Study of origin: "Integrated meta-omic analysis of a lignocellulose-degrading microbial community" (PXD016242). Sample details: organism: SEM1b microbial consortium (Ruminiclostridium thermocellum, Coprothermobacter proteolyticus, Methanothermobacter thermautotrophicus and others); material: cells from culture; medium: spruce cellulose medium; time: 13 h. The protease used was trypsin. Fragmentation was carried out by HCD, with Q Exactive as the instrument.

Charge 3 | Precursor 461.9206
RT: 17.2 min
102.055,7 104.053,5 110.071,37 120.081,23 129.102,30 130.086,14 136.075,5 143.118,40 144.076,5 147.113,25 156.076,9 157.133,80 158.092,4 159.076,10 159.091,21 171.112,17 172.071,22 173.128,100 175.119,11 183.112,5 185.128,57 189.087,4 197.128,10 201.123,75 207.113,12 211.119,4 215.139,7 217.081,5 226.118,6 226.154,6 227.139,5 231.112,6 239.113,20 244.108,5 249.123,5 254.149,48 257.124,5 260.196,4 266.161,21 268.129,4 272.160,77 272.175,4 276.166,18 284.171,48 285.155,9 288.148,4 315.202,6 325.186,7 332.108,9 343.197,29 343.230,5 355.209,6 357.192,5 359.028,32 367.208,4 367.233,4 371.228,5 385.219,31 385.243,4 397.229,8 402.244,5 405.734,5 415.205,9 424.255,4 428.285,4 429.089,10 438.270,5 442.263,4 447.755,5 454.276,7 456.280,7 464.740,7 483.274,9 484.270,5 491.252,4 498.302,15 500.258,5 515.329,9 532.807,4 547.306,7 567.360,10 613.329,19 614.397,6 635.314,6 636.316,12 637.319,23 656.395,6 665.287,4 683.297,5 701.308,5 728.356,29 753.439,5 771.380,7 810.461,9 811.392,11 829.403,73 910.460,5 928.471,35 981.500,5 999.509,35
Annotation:
m/z 147.113: y1
m/z 284.171: y2
m/z 385.219: y3
m/z 498.302: y4
m/z 613.329: y5
m/z 728.356: y6
m/z 829.403: y7
m/z 415.205: y7++
m/z 928.471: y8
m/z 464.740: y8++
m/z 999.509: y9
m/z 500.258: y9++
m/z 185.128: b2
m/z 272.160: b3
m/z 385.243: b4
m/z 456.280: b5
m/z 656.395: b7
m/z 129.102: y1-H2O
m/z 130.086: y1-NH3
m/z 266.161: y2-H2O
m/z 367.208: y3-H2O
m/z 811.392: y7-H2O
m/z 910.460: y8-H2O
m/z 981.500: y9-H2O
m/z 491.252: y9-H2O++
m/z 254.149: b3-H2O
m/z 367.233: b4-H2O
m/z 438.270: b5-H2O
m/z 157.133: a2
m/z 428.285: a5
m/z 159.076: AS internal
m/z 173.128: SL-CO internal
m/z 183.112: SL-H2O internal
m/z 189.087: TD-CO internal
m/z 197.128: IT-H2O internal
m/z 201.123: SL internal
m/z 211.119: TH-CO internal
m/z 215.139: IT internal
m/z 217.081: TD internal
m/z 239.113: TH internal
m/z 332.108: TDD internal
m/z 343.197: ASLA internal
m/z 371.228: SLAV internal
m/z 110.071: Imm-H
Peptide candidates:
#1 IASLAVTDDITHK, probability 99%
Intensity explained: 68%; Organism: Acetivibrio thermocellus; Precursor neutral mass: 1382.740 Da; Stretches of unproven order: I1-A2
Apparently also in the isolation window: LGWIVAHK (2+, m/z 462.28): b2 171.112, y3 355.209, b3 357.192, y4 454.276, y5 567.360, y6 753.439, y7 810.461